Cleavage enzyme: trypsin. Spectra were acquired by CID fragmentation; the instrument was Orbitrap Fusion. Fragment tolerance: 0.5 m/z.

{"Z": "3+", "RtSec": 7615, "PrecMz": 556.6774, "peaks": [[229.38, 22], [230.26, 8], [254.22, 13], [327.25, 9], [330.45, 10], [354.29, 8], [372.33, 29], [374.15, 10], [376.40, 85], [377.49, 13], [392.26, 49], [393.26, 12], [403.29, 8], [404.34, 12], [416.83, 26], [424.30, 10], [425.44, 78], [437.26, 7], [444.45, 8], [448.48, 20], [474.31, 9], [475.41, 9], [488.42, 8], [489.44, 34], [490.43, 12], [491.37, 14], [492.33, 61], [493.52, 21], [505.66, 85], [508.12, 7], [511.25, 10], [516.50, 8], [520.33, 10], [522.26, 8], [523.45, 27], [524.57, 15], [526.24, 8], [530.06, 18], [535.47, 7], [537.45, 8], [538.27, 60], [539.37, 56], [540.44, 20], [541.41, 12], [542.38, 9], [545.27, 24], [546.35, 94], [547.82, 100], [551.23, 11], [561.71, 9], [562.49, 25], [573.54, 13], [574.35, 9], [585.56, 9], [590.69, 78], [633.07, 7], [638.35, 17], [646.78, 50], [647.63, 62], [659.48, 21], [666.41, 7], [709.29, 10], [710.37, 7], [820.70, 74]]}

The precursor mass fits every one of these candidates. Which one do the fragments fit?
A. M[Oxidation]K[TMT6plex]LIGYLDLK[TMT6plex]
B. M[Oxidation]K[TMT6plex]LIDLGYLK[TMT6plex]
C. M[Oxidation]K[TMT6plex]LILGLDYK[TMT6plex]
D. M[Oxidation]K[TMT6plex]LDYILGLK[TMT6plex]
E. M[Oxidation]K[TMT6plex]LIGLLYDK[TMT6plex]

The answer is D. How many b and y ions does each candidate match? 6 for A, 7 for B, 7 for C, 11 for D and 7 for E.

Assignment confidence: 0.98
Fragment matches: 376.40 [y1+], 489.44 [y2+], 546.35 [y3+], 659.48 [y4+], 330.45 [y4++], 526.24 [y7++], 505.66 [b6++], 590.69 [b8++], 646.78 [b9++], 488.42 [b2-NH3+], 377.49 [y1+ iso1], 490.43 [y2+ iso1]